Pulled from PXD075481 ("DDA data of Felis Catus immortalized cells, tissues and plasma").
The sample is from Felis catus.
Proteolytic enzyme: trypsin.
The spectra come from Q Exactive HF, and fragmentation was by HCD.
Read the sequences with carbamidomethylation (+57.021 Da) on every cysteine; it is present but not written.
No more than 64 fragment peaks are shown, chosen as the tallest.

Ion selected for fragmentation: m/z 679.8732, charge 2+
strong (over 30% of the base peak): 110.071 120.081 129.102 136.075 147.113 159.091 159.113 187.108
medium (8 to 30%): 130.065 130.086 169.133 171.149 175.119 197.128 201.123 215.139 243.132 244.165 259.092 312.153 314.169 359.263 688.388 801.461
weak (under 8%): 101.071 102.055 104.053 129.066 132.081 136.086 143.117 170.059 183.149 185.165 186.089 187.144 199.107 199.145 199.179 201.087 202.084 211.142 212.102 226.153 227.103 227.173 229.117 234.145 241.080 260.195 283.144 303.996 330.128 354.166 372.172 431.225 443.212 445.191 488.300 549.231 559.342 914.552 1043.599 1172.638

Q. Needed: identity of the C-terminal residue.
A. It is lysine (K).

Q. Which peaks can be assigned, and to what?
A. y1 147.113; y2 260.195; y3 359.263; y4 488.300; y5 559.342; y6 688.388; y7 801.461; y8 914.552; y9 1043.599; y10 1172.638; b2 187.108; b4 445.191; y1-H2O 129.102; y1-NH3 130.086; a2 159.113; int LEA 314.169; int EAE 330.128; int LEAE 443.212; E immonium 102.055

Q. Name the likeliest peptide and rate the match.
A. SVEELLEAEVLK (prob. 0.99)